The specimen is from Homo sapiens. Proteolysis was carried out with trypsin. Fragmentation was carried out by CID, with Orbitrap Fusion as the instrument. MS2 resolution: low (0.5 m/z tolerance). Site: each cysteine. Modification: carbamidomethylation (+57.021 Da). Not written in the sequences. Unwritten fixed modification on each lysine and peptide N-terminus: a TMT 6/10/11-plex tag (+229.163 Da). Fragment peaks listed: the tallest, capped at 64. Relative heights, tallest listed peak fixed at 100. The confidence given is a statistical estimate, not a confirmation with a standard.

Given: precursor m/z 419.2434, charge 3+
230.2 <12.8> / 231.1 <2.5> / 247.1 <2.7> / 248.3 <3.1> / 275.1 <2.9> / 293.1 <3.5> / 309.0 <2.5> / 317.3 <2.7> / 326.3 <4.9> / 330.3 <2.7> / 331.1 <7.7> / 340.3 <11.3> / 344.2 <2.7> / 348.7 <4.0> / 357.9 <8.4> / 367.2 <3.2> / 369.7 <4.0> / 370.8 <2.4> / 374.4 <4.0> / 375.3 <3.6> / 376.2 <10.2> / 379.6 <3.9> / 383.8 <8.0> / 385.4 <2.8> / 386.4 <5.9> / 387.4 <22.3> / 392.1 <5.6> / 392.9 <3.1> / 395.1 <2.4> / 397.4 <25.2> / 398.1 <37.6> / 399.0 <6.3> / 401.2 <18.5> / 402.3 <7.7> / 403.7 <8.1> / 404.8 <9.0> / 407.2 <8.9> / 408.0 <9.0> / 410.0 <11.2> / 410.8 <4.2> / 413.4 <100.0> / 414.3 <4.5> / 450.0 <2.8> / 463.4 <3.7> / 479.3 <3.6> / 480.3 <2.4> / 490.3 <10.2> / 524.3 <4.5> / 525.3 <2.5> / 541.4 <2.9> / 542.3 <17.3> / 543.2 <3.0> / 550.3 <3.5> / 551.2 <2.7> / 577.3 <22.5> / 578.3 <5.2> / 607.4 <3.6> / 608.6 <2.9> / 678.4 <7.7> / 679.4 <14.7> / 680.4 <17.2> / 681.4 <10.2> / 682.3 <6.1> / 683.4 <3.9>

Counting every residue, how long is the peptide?
Residues: 7.

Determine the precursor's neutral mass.
The neutral mass is 1254.708 Da, from (m/z − 1.00728) × 3.

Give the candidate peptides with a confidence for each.
NPTHSNK
Confidence: 98%
Close rivals: none in contention

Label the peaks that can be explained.
340.3 (b(4)(2+)), 344.2 (b(1)), 357.9 (y(4)(2+)), 376.2 (y(1)), 383.8 (b(5)(2+)), 490.3 (y(2)), 524.3 (b(3)-H2O), 542.3 (b(3)), 543.2 (b(3) isotope), 577.3 (y(3)), 578.3 (y(3) isotope), 679.4 (b(4))

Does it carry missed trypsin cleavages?
No.

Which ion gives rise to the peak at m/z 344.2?
The peak at m/z 344.2 is the ion b(1), which here means the first residue (N), charge 1+.

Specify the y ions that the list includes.
y1, y2, y3 and y4.